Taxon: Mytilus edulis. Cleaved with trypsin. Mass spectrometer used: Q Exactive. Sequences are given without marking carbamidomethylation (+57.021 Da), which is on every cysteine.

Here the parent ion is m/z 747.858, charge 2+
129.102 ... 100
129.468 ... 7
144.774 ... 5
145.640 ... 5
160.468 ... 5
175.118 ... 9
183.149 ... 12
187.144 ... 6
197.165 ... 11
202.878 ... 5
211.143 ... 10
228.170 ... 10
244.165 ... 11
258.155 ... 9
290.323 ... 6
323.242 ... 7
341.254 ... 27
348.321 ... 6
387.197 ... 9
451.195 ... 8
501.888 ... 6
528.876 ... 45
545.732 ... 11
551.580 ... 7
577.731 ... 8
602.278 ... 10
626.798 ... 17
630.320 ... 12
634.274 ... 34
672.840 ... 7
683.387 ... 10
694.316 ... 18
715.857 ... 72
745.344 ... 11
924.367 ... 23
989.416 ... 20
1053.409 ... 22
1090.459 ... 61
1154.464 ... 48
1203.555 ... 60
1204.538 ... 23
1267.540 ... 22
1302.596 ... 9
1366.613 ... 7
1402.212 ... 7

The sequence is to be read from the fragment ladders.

The precursor ion at m/z 747.858 carries charge 2+, so its neutral mass is 1493.701 Da.

For the y series, read from the C-terminus and start from water plus a proton (19.018):
y1 175.118: +156.100 = R
y3 451.195: +276.077 = a gap that fits E + M(+15.99) (order open)
y5 694.316: +243.121 = a gap that fits D + K, or R + S (order open)
y7 924.367: +230.051 = perhaps D + D
y8 1053.409: +129.042 = E
y9 1154.464: +101.055 = T
y10 1267.540: +113.076 = L/I
y11 1366.613: +99.073 = V
From the last y ion to the intact peptide (MH+): 128.10 = K

b ions in order from the N-terminus, measured from a proton (1.007):
b2 228.170: +227.163 = a gap that fits K + V (order open)
b3 341.254: +113.084 = L/I

Putting the steps together: KVLTE[230.051 Da][243.121 Da][276.077 Da]R. This is not a full sequence. Leu and Ile weigh the same, so both are written L.

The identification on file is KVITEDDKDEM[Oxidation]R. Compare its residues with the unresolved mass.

230.051 = DD (calculated 230.054)
243.121 = KD (calculated 243.122)
276.077 = EM[Oxidation] (calculated 276.078)
Its calculated mass is 1493.703 Da, and the precursor gives 1493.701.

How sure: very high
Peak identities:
- y1, 175.118
- y3, 451.195
- y5, 694.316
- y7, 924.367
- y8, 1053.409
- y9, 1154.464
- y9++, 577.731
- y10, 1267.540
- y10++, 634.274
- y11, 1366.613
- b2, 228.170
- b3, 341.254
- y2-CH4SO, 258.155
- y3-CH4SO, 387.197
- y5-CH4SO, 630.320
- y6-CH4SO, 745.344
- y8-CH4SO, 989.416
- y9-CH4SO, 1090.459
- y9-CH4SO++, 545.732
- y10-CH4SO++, 602.278
- b2-NH3, 211.143
- b3-H2O, 323.242
- prec-CH4SO++, 715.857